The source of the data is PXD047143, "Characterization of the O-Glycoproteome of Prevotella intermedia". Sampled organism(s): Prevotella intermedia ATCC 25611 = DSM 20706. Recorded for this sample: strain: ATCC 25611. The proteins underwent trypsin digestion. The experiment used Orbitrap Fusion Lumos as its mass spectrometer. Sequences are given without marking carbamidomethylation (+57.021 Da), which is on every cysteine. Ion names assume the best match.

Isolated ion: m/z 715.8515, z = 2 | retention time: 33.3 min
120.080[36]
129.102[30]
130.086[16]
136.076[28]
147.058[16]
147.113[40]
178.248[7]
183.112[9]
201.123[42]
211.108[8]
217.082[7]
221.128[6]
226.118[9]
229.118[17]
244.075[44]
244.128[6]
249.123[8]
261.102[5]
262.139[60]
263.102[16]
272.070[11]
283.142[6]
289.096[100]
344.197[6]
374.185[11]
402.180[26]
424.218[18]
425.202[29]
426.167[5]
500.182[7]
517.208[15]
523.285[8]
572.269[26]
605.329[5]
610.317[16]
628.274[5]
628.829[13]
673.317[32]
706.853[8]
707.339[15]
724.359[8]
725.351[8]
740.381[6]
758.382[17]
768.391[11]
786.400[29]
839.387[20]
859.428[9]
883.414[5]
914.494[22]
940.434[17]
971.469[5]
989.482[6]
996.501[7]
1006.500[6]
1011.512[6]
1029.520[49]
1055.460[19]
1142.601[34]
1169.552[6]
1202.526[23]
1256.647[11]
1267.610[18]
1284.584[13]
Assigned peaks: 147.113 [y1], 262.139 [y2], 425.202 [y3], 572.269 [y4], 673.317 [y5], 786.400 [y6], 914.494 [y7], 1029.520 [y8], 1142.601 [y9], 1256.647 [y10], 628.829 [y10^2], 289.096 [b2], 402.180 [b3], 517.208 [b4], 758.382 [b6], 859.428 [b7], 1006.500 [b8], 1169.552 [b9], 1284.584 [b10], 129.102 [y1-H2O], 130.086 [y1-NH3], 244.128 [y2-H2O], 768.391 [y6-H2O], 1011.512 [y8-H2O], 272.070 [b2-NH3], 500.182 [b4-NH3], 628.274 [b5-NH3], 740.381 [b6-H2O], 989.482 [b8-NH3], 147.058 [a1], 261.102 [a2], 374.185 [a3], 706.853 [precursor-H2O^2], 707.339 [precursor-NH3^2], 201.123 [int(ID-CO)], 221.128 [int(TF-CO)], 229.118 [int(ID)], 249.123 [int(TF)], 426.167 [int(FYD)], 120.080 [imm. F], 136.076 [imm. Y]
Sequence: (+43.01)-MNIDKLTFYDK
Confidence: 85%
Could also be: none in contention
Modified residues: carbamylation on the N-terminus; Theoretical neutral mass: 1429.6912 Da; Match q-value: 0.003; Measured neutral mass: 1429.688 Da; Stretches of unproven order: none